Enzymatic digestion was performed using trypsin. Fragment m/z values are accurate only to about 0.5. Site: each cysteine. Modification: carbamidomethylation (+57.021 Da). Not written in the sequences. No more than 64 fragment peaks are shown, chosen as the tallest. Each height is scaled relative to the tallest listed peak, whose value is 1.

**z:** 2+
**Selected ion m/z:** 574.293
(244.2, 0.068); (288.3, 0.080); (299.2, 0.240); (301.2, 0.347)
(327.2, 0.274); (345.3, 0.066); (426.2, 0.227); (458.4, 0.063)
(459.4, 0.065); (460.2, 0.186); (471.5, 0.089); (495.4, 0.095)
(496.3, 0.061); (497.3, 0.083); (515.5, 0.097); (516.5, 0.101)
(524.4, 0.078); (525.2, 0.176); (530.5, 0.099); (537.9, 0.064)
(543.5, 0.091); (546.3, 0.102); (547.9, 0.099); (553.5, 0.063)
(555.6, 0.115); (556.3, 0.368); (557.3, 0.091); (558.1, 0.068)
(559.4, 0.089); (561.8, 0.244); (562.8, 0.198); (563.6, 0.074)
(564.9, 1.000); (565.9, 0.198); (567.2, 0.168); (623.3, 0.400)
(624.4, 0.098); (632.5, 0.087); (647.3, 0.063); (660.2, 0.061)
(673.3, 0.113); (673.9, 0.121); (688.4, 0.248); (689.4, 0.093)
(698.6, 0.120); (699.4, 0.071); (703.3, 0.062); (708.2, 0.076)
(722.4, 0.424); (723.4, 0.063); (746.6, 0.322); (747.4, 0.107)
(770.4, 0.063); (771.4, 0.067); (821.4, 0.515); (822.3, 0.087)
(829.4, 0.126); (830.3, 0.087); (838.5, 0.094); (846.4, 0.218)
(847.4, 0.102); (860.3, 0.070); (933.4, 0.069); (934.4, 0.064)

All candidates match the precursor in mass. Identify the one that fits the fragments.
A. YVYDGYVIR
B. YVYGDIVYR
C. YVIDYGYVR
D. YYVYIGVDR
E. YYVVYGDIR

E, that is, YYVVYGDIR.

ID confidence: 99%
Peak identities: 288.3 y2 | 327.2 b2 | 426.2 b3 | 460.2 y4 | 525.2 b4 | 564.9 precursor-H2O 2+ | 623.3 y5 | 624.4 y5 13C | 688.4 b5 | 689.4 b5 13C | 722.4 y6 | 723.4 y6 13C | 821.4 y7 | 822.3 y7 13C | 860.3 b7